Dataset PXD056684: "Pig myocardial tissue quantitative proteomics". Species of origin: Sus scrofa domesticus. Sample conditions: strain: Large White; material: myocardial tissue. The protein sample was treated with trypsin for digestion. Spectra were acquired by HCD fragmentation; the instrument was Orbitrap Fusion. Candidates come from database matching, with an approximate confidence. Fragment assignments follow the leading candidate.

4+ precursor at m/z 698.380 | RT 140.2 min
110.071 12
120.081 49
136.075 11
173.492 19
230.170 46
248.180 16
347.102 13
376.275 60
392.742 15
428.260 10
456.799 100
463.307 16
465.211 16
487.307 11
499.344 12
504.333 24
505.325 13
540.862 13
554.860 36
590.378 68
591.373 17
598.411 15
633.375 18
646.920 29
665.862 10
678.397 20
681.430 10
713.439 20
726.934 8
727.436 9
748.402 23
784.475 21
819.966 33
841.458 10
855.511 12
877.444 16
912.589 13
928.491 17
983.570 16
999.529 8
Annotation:
ion	m/z
y1 +K(tmt)	376.275
y2 +Q	504.333
y3 +E	633.375
y4 +D	748.402
y5 +E	877.444
b4	912.589
b4++	456.799
b5++ +P	505.325
b6++ +V	554.860
b7++ +A	590.378
b8++ +L	646.920
b9++ +C(cam)	726.934
b11++ +AD	819.966
y2-NH3	487.307
C(cam)AD internal	347.102
imm(F)	120.081
whole tag	230.170
b9++ iso1	727.436
Sequences that fit: {"(tmt)-LK(tmt)PDPVALC(cam)ADFQEDEQK(tmt)": "99%"}
Share of listed intensity explained: 64%
Neutral mass: 2789.491 Da
Order taken from the database: L1-D4, A10-D11, F12-Q13